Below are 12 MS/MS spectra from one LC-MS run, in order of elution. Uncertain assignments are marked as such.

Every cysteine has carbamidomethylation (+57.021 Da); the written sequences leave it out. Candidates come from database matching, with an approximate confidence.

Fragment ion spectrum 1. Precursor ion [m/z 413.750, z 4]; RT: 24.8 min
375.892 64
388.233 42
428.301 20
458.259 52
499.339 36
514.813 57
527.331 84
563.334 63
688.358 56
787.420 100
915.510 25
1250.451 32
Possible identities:
1. VRVTAPLKVYHVNR: strong, 90%
Formula: C75H126N24O18
Observed mass: 1650.971 Da
Interpreted peaks: y9 3+ 375.892 | y3 388.233 | y7 2+ 458.259 | a5 499.339 | y8 2+ 514.813 | b5 527.331 | y9 2+ 563.334 | y5 688.358 | y6 787.420 | y7 915.510

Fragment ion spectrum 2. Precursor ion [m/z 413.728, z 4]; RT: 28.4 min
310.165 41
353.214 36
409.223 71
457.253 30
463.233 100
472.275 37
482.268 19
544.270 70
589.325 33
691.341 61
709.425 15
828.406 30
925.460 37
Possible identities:
1. EKIEKVPHFSFYK: strong, 90%
Formula: C80H118N18O20
Observed mass: 1650.883 Da
Interpreted peaks: b3-H2O 353.214 | precursor-H2O 4+ 409.223 | y3 457.253 | y7 2+ 463.233 | b8-H2O 2+ 472.275 | b4-H2O 482.268 | y4 544.270 | b10-H2O 2+ 589.325 | y5 691.341 | b6-H2O 709.425 | y6 828.406 | y7 925.460

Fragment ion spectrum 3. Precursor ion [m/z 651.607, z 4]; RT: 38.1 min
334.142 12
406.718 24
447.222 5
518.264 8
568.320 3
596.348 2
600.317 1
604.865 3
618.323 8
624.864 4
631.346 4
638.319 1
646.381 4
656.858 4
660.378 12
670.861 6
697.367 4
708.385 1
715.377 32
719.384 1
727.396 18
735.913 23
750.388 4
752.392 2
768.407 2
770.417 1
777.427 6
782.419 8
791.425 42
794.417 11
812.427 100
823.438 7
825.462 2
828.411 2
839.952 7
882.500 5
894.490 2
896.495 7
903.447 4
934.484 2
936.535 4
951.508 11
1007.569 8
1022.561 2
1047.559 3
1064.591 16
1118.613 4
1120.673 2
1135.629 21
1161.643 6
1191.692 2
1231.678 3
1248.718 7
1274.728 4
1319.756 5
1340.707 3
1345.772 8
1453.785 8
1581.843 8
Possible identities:
1. DFALALKDRFYLQPLPPTEAAAR: very strong, 99%
Formula: C121H187N31O33
Observed mass: 2602.399 Da
Interpreted peaks: b3 334.142 | y8 2+ 406.718 | b4 447.222 | b5 518.264 | y20 4+ 568.320 | y6-H2O 600.317 | y6 618.323 | b6 631.346 | b11 2+ 670.861 | y7-H2O 697.367 | y7 715.377 | b12 2+ 727.396 | b13-H2O 2+ 782.419 | b13 2+ 791.425 | y8-H2O 794.417 | y8 812.427 | b14 2+ 839.952 | b15 2+ 896.495 | y10 1022.561 | y20 2+ 1135.629 | b11 1340.707 | b12 1453.785 | b13 1581.843

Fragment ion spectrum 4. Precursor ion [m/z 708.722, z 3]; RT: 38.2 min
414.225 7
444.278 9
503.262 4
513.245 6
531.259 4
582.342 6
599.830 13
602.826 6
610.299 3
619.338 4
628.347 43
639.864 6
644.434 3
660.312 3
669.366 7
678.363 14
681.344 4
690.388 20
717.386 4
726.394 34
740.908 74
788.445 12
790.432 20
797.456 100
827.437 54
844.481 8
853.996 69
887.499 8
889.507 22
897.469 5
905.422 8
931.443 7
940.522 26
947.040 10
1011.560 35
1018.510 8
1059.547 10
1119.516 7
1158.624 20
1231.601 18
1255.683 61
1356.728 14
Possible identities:
1. GSSWLLTTYLDKDLRISR: strong, 90%
Formula: C95H154N26O29
Observed mass: 2123.144 Da
Interpreted peaks: y7 2+ 444.278 | a5 503.262 | b5-H2O 513.245 | b5 531.259 | y10 2+ 639.864 | y11 2+ 690.388 | y12 2+ 740.908 | y13-H2O 2+ 788.445 | y13 2+ 797.456 | y14 2+ 853.996 | y15 2+ 947.040

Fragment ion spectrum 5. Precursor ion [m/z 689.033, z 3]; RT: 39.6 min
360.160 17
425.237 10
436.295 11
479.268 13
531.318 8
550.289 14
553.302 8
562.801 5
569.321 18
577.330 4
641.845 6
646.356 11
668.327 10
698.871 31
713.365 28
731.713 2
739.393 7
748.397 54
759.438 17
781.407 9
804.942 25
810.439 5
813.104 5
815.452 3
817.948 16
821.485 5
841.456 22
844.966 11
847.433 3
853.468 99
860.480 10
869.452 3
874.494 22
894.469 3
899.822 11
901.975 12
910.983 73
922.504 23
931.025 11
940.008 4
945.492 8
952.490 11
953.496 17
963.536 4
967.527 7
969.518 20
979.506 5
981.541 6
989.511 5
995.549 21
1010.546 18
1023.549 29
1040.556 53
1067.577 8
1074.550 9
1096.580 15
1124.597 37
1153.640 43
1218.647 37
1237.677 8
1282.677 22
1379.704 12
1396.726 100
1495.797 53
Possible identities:
1. MIDPIVNELAQKYAGQFK: very strong, 99%
Formula: C94H149N23O27S
Observed mass: 2064.077 Da
Interpreted peaks: b3 360.160 | y4 479.268 | PIVNE internal 553.302 | y10 2+ 577.330 | y11 2+ 641.845 | y12 2+ 698.871 | y6 713.365 | y13-H2O 2+ 739.393 | y13 2+ 748.397 | y14 2+ 804.942 | y7 841.456 | y15-NH3 2+ 844.966 | y15 2+ 853.468 | y16-H2O 2+ 901.975 | y16 2+ 910.983 | y8-NH3 952.490 | y17 2+ 967.527 | y8 969.518 | y9 1040.556 | b10 1096.580 | y10 1153.640 | y11 1282.677 | y12-NH3 1379.704 | y12 1396.726 | y13 1495.797

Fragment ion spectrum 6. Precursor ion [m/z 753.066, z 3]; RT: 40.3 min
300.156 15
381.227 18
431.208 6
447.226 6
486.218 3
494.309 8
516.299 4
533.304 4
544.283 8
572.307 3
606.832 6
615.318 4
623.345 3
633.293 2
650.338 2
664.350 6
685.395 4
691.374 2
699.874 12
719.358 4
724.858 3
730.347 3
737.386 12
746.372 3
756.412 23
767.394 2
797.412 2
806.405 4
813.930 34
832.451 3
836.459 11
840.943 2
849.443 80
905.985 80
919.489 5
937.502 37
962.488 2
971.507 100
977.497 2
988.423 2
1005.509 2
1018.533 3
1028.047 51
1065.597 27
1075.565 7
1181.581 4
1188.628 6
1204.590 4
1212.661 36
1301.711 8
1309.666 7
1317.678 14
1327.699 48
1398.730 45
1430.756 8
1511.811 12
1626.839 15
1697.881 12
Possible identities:
1. TTIMLADLADFKTVNEIYAK: very strong, 99%
Formula: C102H165N23O32S
Observed mass: 2256.176 Da
Interpreted peaks: LAD internal 300.156 | b4 447.226 | y9 2+ 533.304 | y10 2+ 606.832 | y5 623.345 | y11 2+ 664.350 | y12 2+ 699.874 | y6 737.386 | b7 746.372 | y13 2+ 756.412 | y14 2+ 813.930 | y7 836.459 | y15 2+ 849.443 | y16 2+ 905.985 | y8-H2O 919.489 | y8 937.502 | y17-H2O 2+ 962.488 | y17 2+ 971.507 | y18 2+ 1028.047 | y9 1065.597 | y10 1212.661 | y11-H2O 1309.666 | y11 1327.699 | y12 1398.730 | y13 1511.811 | y14 1626.839 | y15 1697.881

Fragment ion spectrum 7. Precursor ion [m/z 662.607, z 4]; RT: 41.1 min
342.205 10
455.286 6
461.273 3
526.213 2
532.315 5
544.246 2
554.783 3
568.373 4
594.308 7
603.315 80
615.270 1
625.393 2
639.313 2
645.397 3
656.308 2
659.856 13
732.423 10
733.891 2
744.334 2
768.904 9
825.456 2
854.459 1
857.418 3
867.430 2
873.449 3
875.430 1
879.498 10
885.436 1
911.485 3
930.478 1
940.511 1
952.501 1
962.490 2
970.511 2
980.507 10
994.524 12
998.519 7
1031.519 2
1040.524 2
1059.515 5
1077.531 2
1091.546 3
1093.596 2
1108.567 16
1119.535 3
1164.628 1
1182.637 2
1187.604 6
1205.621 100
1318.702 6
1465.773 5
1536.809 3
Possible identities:
1. MLQYPPSVVATAAIWILM(ox)EDKVR: weak, 60%
2. other: weak, 40%
Observed mass: 2646.399 Da
Interpreted peaks: y9-H2O 2+ 594.308 | y9 2+ 603.315 | y10 2+ 659.856 | b11 1187.604 | y9 1205.621 | y10 1318.702

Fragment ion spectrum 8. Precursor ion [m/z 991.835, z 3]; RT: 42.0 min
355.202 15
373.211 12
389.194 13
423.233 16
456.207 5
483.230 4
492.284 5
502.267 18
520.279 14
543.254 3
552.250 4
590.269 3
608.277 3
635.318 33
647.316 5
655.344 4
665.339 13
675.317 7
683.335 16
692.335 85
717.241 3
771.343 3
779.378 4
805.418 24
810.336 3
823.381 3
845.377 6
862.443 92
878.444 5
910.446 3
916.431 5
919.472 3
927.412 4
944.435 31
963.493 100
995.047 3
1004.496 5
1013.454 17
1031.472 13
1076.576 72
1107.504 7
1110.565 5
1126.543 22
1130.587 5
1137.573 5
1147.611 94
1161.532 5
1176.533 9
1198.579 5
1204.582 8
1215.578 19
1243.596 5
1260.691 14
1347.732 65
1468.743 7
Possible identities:
1. SITAFYPQETSTSNVSIAITGLGPDFTR: strong, 90%
Formula: C132H205N33O45
Observed mass: 2972.483 Da
Interpreted peaks: b4-H2O 355.202 | b4 373.211 | y3 423.233 | PQET internal 456.207 | a5 492.284 | b5-H2O 502.267 | b5 520.279 | y5 635.318 | a6 655.344 | b6-H2O 665.339 | y6-NH3 675.317 | b6 683.335 | y6 692.335 | y7 805.418 | y8 862.443 | y9 963.493 | y10 1076.576 | y11-NH3 1130.587 | y22-NH3 2+ 1137.573 | y11 1147.611 | y12 1260.691 | y13 1347.732

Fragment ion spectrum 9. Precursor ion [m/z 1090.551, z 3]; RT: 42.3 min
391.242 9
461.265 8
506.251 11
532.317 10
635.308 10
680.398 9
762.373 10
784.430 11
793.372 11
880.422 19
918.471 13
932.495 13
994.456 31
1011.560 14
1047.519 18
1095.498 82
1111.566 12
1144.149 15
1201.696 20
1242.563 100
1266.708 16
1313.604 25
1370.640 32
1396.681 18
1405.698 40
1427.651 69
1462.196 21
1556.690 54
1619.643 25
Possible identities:
1. YAILADDGVVKVLNLEEGGAFTNSSAEDMLK: strong, 90%
Formula: C143H229N35O50S
Observed mass: 3268.631 Da
Interpreted peaks: y3 391.242 | b5 532.317 | y5 635.308 | b7 762.373 | b15-NH3 2+ 784.430 | y7 793.372 | y8 880.422 | b9 918.471 | y9 994.456 | y10 1095.498 | y11 1242.563 | y12 1313.604 | y13 1370.640 | y27-NH3 2+ 1396.681 | y14 1427.651 | y15 1556.690

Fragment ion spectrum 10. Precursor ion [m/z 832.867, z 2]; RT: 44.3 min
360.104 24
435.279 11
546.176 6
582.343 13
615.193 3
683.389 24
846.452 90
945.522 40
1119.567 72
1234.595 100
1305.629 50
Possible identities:
1. (ac)-MADADPSSGEQIVM(ox)R: weak, 55%
2. (ac)-M(ox)ADADPSSGEQIVMR: very weak, 5%
3. other: weak, 40%
Observed mass: 1663.719 Da
Interpreted peaks (first sequence): b5 546.176 | y10 1119.567 | y11 1234.595 | y12 1305.629

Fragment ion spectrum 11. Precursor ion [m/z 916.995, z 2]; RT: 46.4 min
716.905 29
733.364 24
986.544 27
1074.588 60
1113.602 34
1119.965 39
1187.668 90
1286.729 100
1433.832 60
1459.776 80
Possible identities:
1. GDGGLFVLAREGSSLLEL: strong, 90%
Formula: C81H133N21O27
Observed mass: 1831.975 Da
Interpreted peaks: b10 986.544 | y10 1074.588 | y11 1187.668 | y12 1286.729 | b15 1459.776

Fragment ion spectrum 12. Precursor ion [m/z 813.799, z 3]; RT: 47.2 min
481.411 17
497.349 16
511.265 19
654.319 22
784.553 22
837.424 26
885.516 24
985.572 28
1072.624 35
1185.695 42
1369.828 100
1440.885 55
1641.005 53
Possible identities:
1. AQSIATVEQAAALIEELLLEKAK: weak, 60%
2. other: weak, 40%
Observed mass: 2438.375 Da
Interpreted peaks: y9 1072.624 | y10 1185.695 | y12 1369.828 | y13 1440.885

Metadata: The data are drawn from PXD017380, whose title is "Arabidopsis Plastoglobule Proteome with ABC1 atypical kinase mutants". The sample analysed here came from Arabidopsis thaliana. Protein digestion was performed with trypsin. Tandem mass spectra were obtained on Q Exactive.